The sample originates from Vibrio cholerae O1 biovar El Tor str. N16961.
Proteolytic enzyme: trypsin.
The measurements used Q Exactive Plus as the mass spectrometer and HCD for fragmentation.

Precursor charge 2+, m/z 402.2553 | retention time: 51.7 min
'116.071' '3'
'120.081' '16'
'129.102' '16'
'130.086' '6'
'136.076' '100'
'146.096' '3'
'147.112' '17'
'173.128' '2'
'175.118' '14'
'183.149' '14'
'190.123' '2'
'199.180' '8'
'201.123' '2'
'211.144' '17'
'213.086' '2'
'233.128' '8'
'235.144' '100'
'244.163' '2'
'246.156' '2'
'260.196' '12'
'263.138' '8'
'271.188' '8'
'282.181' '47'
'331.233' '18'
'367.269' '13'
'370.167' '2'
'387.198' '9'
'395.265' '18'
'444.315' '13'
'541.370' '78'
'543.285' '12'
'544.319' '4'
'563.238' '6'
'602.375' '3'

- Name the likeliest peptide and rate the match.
  1. YVPLALK, secure

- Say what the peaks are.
  - 147.112: y1+
- 260.196: y2+
- 331.233: y3+
- 444.315: y4+
- 541.370: y5+
- 271.188: y5++
- 263.138: b2+
- 129.102: y1-H2O+
- 130.086: y1-NH3+
- 235.144: a2+
- 183.149: int(PL-CO)
- 211.144: int(PL)
- 282.181: int(PLA)
- 395.265: int(PLAL)
- 136.076: Imm-Y